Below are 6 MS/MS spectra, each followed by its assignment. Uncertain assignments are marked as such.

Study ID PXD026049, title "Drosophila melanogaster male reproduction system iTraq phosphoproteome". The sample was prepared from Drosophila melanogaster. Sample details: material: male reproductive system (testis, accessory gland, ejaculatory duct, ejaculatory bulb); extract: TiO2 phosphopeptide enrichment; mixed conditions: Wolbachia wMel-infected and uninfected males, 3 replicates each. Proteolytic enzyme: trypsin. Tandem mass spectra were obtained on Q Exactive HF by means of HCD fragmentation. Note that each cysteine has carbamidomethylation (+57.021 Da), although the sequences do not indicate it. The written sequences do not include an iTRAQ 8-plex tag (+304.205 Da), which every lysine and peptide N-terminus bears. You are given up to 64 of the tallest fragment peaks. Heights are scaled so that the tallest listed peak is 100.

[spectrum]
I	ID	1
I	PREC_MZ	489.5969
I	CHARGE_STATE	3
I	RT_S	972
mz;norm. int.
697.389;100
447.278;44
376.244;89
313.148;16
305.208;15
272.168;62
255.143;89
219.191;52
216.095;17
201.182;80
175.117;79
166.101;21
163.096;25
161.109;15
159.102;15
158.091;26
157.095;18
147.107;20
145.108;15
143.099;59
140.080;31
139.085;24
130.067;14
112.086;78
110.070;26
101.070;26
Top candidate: AARS[Phospho]PSQIPR
Conf.: 98%
Formula: C52[13C]7H104N20[15N]O20P
Share of listed intensity explained: 61%
Precursor neutral mass: 1465.769 Da
Order taken from the database: R3-S4, P5-I8
Fragment annotation: Imm-Q at 101.070 | Imm-R-NH3 at 112.086 | y1-NH3+ at 158.091 | y1+ at 175.117 | SQ internal at 216.095 | y2-NH3+ at 255.143 | y2+ at 272.168 | cleaved tag at 305.208 | PSQ internal at 313.148 | b1+ at 376.244 | b2+ at 447.278 | y6+ at 697.389

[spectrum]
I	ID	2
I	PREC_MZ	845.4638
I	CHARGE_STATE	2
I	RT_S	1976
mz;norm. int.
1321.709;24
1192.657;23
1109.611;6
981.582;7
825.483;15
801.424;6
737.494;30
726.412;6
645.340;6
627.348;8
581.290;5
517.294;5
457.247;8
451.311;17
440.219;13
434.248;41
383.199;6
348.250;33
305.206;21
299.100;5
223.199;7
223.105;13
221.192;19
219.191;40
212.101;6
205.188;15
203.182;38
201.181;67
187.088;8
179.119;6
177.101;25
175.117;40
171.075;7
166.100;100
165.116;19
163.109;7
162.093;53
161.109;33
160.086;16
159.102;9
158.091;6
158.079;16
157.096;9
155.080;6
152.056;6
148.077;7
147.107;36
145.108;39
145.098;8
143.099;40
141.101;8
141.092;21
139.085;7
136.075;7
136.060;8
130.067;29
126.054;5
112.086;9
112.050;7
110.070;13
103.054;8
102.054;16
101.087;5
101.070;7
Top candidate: EM[Oxidation]QGVVVAVGPGAR
Conf.: 90%
Formula: C65[13C]7H124N21[15N]O22S
Share of listed intensity explained: 19%
Precursor neutral mass: 1688.913 Da
Order taken from the database: G4-V5, A8-V9, G10-A13
Fragment annotation: Imm-Q at 101.070 | Imm-E at 102.054 | Imm-R-NH3 at 112.086 | y1-NH3+ at 158.091 | y1+ at 175.117 | cleaved tag at 305.206 | y4-NH3+ at 383.199 | b1+ at 434.248 | y5-NH3+ at 440.219 | y5+ at 457.247 | b2+ at 581.290 | y7+ at 627.348 | b3-CH4SO+ at 645.340 | y8+ at 726.412 | y9+ at 825.483 | y11+ at 981.582 | y12+ at 1109.611

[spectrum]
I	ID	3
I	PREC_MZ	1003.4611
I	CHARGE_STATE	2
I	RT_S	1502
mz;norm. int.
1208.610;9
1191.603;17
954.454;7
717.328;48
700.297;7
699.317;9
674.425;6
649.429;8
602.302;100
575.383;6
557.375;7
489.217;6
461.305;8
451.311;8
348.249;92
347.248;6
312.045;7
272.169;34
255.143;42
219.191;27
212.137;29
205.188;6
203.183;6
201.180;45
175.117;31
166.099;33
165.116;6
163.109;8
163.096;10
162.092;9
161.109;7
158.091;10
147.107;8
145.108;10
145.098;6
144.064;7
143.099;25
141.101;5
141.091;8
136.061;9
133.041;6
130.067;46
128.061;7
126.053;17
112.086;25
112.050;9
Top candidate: RRGS[Phospho]FGEDDLGCPR
Conf.: 99%
Formula: C72[13C]7H129N27[15N]O29PS
Share of listed intensity explained: 41%
Precursor neutral mass: 2004.908 Da
Order taken from the database: R2-G3, S4-D8, G11-C12
Fragment annotation: Imm-R-NH3 at 112.086 | Imm-C(cam) at 133.041 | y1-NH3+ at 158.091 | y1+ at 175.117 | y2-NH3+ at 255.143 | y2+ at 272.169 | b1+ at 461.305 | y4+ at 489.217 | y5+ at 602.302 | b3+ at 674.425 | y6-H2O+ at 699.317 | y6-NH3+ at 700.297 | y6+ at 717.328 | b8-H3PO4+ at 1191.603

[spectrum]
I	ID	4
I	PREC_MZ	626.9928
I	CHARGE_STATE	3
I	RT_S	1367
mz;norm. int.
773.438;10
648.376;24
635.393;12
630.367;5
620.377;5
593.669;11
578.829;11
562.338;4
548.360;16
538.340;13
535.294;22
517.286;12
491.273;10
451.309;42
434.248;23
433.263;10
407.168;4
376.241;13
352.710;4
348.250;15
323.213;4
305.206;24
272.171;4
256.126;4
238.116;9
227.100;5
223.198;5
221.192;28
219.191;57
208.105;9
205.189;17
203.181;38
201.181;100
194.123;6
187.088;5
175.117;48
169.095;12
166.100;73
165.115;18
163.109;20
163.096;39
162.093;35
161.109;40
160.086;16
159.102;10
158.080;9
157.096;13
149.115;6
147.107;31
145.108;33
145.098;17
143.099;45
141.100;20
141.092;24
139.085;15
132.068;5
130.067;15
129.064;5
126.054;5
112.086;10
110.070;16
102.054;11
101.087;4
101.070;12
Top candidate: ETIPASSSS[Phospho]PSK
Conf.: 65%
Not ruled out: ETIPAS[Phospho]SSSPSK (confidence 10%); ETIPASS[Phospho]SSPSK (confidence 10%); ETIPASSS[Phospho]SPSK (confidence 5%)
Precursor neutral mass: 1877.957 Da
Fragment annotation (top candidate): Imm-E at 102.054 | cleaved tag at 305.206 | y4-H3PO4++ at 352.710 | b1+ at 434.248 | y1+ at 451.309 | b2-H2O+ at 517.286 | b2+ at 535.294 | y2+ at 538.340 | a3+ at 620.377 | b3-H2O+ at 630.367 | y3+ at 635.393 | b3+ at 648.376

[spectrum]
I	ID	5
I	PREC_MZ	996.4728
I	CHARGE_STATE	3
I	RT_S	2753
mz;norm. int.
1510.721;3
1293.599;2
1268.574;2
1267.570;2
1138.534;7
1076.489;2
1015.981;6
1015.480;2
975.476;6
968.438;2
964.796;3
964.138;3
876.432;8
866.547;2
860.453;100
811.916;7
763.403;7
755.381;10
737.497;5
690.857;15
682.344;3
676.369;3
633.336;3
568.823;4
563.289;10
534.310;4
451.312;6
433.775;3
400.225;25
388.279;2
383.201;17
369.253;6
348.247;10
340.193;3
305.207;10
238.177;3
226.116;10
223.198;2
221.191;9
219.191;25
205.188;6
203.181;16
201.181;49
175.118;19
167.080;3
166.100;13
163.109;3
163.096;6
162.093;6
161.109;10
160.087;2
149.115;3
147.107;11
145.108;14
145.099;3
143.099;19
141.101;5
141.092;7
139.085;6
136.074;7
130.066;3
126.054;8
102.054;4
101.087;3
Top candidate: KESNS[Phospho]EDELEYDPSLYPQR
Conf.: 80%
Not ruled out: KES[Phospho]NSEDELEYDPSLYPQR (confidence 20%)
Precursor neutral mass: 2986.397 Da
Fragment annotation (top candidate): Imm-E at 102.054 | Imm-Y at 136.074 | y1+ at 175.118 | PQ internal at 226.116 | cleaved tag at 305.207 | b1++ at 369.253 | y3-NH3+ at 383.201 | y3+ at 400.225 | b2++ at 433.775 | b4++ at 534.310 | y4+ at 563.289 | b5-H3PO4++ at 568.823 | b6-H3PO4++ at 633.336 | y5+ at 676.369 | b6++ at 682.344 | b7-H3PO4++ at 690.857 | b1+ at 737.497 | b8-H3PO4++ at 755.381 | y6+ at 763.403 | b9-H3PO4++ at 811.916 | y7+ at 860.453 | b2+ at 866.547 | b10-H3PO4++ at 876.432 | y8+ at 975.476 | b12-H3PO4++ at 1015.480 | b12-H3PO4++ 13C at 1015.981 | y9+ at 1138.534 | y10+ at 1267.570 | y10+ 13C at 1268.574

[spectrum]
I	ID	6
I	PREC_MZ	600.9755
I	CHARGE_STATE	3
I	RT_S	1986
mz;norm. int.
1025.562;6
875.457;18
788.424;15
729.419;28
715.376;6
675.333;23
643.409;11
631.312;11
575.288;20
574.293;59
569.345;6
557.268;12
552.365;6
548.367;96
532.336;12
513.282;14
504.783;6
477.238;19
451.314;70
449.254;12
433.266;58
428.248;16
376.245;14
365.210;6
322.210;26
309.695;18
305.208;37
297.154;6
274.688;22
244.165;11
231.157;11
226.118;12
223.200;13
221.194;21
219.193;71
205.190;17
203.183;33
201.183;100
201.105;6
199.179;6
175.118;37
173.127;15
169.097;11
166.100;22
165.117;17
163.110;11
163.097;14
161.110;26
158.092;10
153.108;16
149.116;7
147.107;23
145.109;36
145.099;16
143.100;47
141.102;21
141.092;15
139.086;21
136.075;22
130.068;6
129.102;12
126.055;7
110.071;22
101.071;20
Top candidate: QVS[Phospho]QVSLTPSQSR
Conf.: 98%
Formula: C65[13C]7H126N22[15N]O28P
Share of listed intensity explained: 23%
Precursor neutral mass: 1799.905 Da
Order taken from the database: S3-V5, S10-S12
Fragment annotation: Imm-Q at 101.071 | y1-NH3+ at 158.092 | y1+ at 175.118 | QVSL internal at 428.248 | b1+ at 433.266 | y4+ at 477.238 | b2+ at 532.336 | y5-NH3+ at 557.268 | y5+ at 574.293 | y6+ at 675.333 | b4-H3PO4+ at 729.419 | y7+ at 788.424 | y8+ at 875.457